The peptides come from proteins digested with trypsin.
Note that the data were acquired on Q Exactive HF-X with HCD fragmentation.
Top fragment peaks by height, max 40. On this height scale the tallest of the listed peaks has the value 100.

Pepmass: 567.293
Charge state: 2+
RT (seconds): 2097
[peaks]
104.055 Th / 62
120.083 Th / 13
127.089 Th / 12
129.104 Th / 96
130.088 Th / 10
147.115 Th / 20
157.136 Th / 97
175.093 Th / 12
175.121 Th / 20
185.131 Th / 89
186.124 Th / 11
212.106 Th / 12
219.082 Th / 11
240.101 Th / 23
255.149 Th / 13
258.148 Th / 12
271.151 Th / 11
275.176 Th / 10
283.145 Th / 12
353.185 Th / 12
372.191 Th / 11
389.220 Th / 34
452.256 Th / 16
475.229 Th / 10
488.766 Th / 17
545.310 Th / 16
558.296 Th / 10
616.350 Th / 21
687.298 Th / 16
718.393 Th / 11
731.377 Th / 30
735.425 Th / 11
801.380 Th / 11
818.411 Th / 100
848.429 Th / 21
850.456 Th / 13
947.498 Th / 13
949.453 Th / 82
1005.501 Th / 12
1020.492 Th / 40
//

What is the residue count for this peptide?
The peptide has 10 residues.

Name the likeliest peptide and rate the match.
LAMSDNLNQK (confidence 99%)

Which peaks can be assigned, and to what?
  104.055 Imm-M
  129.104 y1-H2O
  130.088 y1-NH3
  147.115 y1
  157.136 a2
  185.131 b2
  219.082 int MS
  258.148 y2-NH3
  275.176 y2
  372.191 y3-NH3
  389.220 y3
  475.229 y8^2
  616.350 y5
  731.377 y6
  801.380 y7-NH3
  818.411 y7
  949.453 y8
  1020.492 y9

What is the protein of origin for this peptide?
LTA synthase family protein (KII88_00095, A0AB35FVM8, Leuconostoc gelidum), residues 641 to 650 (not unique: other genes encoding it, 2).